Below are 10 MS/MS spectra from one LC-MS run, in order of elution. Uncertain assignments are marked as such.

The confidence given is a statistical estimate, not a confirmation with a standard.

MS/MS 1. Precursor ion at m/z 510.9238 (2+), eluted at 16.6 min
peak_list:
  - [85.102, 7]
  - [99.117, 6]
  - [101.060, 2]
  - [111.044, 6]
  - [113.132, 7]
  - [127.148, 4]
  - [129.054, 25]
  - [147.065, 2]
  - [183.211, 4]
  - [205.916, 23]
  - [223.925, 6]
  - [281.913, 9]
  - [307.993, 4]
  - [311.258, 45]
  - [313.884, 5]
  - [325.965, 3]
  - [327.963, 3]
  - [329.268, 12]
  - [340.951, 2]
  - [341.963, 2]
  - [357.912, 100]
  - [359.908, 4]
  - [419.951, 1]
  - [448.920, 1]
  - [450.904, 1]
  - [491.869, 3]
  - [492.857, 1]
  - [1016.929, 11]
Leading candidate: unidentified
Observed mass: 1019.833 Da

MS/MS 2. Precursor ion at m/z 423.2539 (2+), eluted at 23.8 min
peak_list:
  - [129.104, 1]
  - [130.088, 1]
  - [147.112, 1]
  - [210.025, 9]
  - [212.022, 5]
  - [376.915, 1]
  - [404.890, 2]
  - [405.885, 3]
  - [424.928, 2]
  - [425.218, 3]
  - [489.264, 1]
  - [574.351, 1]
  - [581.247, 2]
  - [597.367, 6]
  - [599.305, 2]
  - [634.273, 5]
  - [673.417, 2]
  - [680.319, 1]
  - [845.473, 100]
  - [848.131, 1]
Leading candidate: ATVLADKK (confidence 0.70) / other (confidence 0.30)
Observed mass: 844.493 Da
Peak annotations: y1-H2O at 129.104, y1-NH3 at 130.088, y1 at 147.112, y5 at 574.351, y6 at 673.417

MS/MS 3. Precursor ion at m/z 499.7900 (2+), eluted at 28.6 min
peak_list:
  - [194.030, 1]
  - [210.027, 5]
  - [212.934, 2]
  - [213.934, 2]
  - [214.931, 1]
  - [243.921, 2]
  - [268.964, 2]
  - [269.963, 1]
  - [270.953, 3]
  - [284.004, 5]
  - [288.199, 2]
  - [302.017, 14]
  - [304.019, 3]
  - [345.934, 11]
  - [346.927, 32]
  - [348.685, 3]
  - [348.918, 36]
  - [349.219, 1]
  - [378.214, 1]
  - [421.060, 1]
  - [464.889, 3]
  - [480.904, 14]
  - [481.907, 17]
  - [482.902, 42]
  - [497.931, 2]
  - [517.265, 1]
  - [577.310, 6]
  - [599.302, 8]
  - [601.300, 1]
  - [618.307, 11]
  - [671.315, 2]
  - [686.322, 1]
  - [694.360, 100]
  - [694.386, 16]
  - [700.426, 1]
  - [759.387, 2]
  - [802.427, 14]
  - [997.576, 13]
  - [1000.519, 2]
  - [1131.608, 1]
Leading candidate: no confident match
Observed mass: 997.565 Da

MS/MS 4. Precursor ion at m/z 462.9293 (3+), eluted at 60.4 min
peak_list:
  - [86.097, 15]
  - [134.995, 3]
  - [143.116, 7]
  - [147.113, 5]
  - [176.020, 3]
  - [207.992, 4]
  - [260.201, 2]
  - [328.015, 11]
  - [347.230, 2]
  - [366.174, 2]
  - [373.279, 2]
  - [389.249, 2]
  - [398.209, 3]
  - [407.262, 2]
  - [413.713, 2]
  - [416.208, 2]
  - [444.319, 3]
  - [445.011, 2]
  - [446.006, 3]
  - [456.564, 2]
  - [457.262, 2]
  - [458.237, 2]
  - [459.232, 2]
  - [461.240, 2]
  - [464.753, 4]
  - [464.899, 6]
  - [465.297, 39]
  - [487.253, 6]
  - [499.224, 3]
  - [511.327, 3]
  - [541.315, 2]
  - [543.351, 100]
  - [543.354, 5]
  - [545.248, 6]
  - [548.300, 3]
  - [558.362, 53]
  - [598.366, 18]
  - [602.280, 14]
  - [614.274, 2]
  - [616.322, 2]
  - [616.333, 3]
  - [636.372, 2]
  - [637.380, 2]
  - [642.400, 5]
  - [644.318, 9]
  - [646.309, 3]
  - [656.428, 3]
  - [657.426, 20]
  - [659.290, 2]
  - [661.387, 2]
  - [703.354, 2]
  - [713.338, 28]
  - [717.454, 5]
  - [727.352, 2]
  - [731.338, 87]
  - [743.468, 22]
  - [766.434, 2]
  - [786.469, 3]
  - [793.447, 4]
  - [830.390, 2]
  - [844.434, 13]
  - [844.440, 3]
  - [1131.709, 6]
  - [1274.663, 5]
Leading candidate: AMRDAVSIPVTVK (confidence 0.90)
Elemental formula: C60H107N17O18S
Precursor mass error: -2.9 ppm
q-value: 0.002
Observed mass: 1385.766 Da
Stretches of unproven order: A1-A5, P9-V10, T11-V12
Peak annotations: immonium L/I at 86.097, y1 at 147.113, y3 at 347.230, b7++ at 366.174, b8-H2O++ at 413.713, p-NH3+++ at 457.262, y5 at 543.351, b5 at 545.248, a6 at 616.322, b6 at 644.318, y6 at 656.428, a7 at 703.354, b7-H2O at 713.338, b7 at 731.338, y7 at 743.468, b8 at 844.434

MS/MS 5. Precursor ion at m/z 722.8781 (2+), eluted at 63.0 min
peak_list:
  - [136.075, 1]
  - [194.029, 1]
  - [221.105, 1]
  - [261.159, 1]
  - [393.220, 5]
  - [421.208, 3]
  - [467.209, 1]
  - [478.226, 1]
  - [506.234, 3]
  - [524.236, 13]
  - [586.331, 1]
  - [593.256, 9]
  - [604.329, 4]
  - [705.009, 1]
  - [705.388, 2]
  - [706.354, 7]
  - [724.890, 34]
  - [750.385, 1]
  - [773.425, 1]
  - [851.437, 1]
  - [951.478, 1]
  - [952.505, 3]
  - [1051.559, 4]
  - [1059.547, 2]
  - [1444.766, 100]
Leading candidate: not identified
Observed mass: 1443.742 Da

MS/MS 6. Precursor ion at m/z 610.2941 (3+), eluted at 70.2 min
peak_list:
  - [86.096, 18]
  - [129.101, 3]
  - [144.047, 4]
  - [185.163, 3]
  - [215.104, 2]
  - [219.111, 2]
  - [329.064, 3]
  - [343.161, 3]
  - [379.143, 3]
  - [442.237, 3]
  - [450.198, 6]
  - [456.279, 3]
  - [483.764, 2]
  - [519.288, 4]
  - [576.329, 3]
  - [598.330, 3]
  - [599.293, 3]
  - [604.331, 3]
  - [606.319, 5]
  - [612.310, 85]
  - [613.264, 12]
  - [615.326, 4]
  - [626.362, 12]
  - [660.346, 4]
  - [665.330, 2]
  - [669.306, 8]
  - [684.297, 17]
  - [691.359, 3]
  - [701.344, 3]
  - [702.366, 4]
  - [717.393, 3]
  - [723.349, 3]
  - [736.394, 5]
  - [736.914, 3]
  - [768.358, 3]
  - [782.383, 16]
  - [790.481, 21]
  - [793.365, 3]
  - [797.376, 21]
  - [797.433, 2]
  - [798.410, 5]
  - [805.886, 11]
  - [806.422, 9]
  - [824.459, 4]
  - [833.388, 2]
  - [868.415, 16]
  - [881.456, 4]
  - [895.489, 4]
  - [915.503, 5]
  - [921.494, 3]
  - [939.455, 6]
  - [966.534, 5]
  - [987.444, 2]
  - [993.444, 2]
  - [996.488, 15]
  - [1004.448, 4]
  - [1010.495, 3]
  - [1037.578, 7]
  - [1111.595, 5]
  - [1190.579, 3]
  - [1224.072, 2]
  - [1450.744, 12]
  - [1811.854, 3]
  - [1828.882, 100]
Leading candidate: FAC[Carbamidomethyl]PIC[Carbamidomethyl]GHAISELEPK (confidence 0.45) / other (confidence 0.55)
Observed mass: 1827.860 Da
Peak annotations: immonium L/I at 86.096, y1-H2O at 129.101, b2 at 219.111, b3 at 379.143, y5 at 615.326, y6 at 702.366, b14++ at 793.365, y14-NH3++ at 797.376, y7-H2O at 797.433, y7-NH3 at 798.410, y14++ at 805.886, y13 at 1450.744, p at 1828.882

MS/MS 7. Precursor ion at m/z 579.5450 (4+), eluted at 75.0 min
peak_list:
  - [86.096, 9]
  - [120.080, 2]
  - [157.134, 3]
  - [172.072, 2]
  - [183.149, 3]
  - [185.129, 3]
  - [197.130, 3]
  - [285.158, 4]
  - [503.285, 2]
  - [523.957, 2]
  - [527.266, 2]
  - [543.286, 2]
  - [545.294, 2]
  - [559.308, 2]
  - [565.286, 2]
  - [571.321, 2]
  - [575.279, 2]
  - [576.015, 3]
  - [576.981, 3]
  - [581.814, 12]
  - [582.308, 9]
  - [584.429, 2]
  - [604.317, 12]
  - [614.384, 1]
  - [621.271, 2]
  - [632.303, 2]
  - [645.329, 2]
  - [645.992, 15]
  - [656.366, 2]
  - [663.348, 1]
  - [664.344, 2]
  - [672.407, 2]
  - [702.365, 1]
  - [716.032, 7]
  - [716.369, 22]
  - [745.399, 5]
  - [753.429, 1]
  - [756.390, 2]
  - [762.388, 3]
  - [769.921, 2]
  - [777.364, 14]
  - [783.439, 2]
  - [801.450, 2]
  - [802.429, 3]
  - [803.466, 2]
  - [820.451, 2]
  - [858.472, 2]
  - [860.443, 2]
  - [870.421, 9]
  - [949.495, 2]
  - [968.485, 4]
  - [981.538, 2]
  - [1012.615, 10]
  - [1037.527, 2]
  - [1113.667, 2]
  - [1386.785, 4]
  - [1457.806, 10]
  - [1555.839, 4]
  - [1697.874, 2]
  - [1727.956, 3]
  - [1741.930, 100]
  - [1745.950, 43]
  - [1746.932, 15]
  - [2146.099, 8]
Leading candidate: none found
Observed mass: 2314.151 Da

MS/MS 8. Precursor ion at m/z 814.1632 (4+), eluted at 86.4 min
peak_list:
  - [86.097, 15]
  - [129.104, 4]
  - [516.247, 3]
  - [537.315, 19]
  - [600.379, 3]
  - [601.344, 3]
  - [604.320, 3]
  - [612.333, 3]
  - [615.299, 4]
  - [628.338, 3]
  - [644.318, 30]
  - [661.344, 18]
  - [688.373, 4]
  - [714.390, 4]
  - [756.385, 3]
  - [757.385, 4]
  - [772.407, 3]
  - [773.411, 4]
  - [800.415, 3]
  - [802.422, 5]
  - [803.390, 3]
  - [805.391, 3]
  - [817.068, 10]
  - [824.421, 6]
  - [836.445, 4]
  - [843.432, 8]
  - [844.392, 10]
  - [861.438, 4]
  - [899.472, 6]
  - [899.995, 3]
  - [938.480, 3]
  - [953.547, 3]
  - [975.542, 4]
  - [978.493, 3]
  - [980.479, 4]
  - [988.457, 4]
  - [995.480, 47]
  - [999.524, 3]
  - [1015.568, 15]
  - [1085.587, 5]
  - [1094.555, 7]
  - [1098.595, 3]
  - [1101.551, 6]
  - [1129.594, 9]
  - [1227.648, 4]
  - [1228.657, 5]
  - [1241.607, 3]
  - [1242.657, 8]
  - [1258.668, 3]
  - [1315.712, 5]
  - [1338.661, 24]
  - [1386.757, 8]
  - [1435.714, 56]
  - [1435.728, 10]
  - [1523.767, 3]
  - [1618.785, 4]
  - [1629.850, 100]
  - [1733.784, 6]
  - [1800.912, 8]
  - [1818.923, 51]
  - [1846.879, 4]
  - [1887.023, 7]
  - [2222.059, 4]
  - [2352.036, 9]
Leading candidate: no peptide assigned
Observed mass: 3252.624 Da

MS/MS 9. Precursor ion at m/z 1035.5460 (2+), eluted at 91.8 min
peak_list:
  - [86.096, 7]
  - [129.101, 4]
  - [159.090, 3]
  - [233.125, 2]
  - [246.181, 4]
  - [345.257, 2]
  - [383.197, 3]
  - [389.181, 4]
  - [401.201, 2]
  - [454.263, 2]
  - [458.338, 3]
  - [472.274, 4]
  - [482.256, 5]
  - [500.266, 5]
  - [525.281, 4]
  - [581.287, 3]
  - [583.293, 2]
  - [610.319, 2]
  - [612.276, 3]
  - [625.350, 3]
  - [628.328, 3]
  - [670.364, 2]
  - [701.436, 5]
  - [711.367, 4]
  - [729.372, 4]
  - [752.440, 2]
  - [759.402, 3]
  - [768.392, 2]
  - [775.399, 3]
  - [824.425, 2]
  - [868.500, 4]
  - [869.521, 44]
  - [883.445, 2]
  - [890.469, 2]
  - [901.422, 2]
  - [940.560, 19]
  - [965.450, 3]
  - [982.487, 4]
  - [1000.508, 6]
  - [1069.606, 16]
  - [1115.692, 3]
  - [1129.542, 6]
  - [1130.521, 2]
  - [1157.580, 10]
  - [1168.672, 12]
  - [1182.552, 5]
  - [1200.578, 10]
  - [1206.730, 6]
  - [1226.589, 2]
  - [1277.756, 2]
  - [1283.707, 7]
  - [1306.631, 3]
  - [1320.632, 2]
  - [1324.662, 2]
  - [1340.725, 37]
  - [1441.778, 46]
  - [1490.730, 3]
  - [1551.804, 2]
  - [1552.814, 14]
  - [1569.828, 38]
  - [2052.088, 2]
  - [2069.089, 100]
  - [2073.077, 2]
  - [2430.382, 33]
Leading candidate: unidentified
Observed mass: 2069.077 Da

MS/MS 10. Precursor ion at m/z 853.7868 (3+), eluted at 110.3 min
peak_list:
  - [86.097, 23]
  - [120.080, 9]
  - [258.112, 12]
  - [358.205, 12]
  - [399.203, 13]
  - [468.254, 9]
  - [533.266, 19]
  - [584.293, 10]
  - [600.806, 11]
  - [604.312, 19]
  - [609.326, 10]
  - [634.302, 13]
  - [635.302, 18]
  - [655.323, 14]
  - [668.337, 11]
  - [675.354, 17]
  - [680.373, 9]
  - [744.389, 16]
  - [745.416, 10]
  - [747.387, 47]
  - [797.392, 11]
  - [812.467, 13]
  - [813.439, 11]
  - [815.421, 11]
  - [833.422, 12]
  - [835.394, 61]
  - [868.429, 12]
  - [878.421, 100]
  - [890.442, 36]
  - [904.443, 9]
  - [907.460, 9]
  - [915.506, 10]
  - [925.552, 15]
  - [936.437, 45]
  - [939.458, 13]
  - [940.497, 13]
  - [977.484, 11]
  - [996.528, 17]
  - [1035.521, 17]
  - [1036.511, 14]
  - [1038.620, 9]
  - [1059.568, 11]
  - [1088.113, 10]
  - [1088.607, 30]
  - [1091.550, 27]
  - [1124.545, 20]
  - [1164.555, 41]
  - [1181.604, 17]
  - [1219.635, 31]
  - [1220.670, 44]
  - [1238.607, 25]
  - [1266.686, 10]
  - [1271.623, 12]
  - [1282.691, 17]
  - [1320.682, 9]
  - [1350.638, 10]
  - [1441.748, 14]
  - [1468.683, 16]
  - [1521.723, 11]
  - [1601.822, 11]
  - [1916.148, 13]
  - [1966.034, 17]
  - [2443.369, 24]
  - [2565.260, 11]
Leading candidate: ILRDTVNIIEDLEVTPEEFWK (confidence 0.90)
Elemental formula: C117H183N27O37
Precursor mass error: +4.6 ppm
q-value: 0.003
Observed mass: 2558.339 Da
Stretches of unproven order: I1-N7, E10-D11, P16-K21
Peak annotations: immonium L/I at 86.097, immonium F at 120.080, b7 at 812.467, y6 at 835.394, b8 at 925.552, y7 at 936.437, y8 at 1035.521, b9 at 1038.620, y9 at 1164.555, b11 at 1282.691, y12 at 1521.723

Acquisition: The sample derives from Pseudomonas fluorescens. Pseudomonas fluorescens isolates from an apple packhouse that inhibit Listeria on solid media were profiled by whole-cell lysate proteomics to compare secretion system proteins, especially the type VI secretion system, among strains. Four strains were analysed. Cultures grown 24 h in BHI broth, pelleted; whole-cell lysates urea-denatured, cysteines alkylated with iodoacetamide, trypsin digested; nanoLC-MS/MS on TripleTOF 6600 with information-dependent acquisition, ProteinPilot search against UniProt P. fluorescens. Recorded for this sample: material: cells; medium: BHI broth; time: 24 h growth; extract: whole-cell lysate, tryptic digest. enzyme=trypsin. Measured on TripleTOF 6600.